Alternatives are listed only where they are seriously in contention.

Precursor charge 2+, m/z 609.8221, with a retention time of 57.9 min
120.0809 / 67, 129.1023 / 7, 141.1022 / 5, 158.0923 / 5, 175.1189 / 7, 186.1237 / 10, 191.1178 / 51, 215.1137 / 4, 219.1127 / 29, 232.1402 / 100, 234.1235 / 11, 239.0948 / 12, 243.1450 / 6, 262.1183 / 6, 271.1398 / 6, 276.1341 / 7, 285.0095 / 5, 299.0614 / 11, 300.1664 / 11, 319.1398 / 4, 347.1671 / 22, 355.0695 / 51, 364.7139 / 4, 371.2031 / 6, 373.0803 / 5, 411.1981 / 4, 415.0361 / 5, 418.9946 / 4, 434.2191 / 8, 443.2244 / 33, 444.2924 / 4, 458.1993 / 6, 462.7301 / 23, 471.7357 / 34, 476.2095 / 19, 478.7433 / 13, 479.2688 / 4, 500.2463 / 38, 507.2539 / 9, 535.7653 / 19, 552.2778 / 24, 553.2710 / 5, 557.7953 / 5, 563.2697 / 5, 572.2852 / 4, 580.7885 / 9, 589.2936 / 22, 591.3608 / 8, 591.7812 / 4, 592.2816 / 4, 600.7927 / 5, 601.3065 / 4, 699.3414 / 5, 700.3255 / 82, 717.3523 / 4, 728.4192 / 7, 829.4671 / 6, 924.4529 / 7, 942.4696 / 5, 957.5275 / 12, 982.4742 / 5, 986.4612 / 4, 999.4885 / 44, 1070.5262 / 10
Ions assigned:
175.1189,y1 +R
232.1402,y2 +G
444.2924,y4 +IV
591.3608,y5 +F
728.4192,y6 +H
364.7139,y6²⁺
829.4671,y7 +T
957.5275,y9 +GA
479.2688,y9²⁺
262.1183,b2 +NF
319.1398,b3 +G
158.0923,y1-NH3
215.1137,y2-NH3
234.1235,a2
601.3065,precursor-NH3²⁺
276.1341,FGA internal
120.0809,Imm-F
Call: NFGATHFIVGR (99%)
Formula: C56H83N17O14; Precursor error: -0.7 ppm; Matched intensity: 27%; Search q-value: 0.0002; From protein: Sulfate adenylyltransferase (MET3, A0A0F7SWR0); Residues: 283-293; Observed mass: 1217.630 Da

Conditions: Sample: Phaffia rhodozyma. Conditions of this sample: strain: CBS 6938; genotype: wild type; material: cells; time: 12 h culture; extract: K-ε-GG ubiquitin remnant peptide enrichment. The protein sample was treated with trypsin for digestion. The measurements used Q Exactive HF-X as the mass spectrometer and HCD for fragmentation.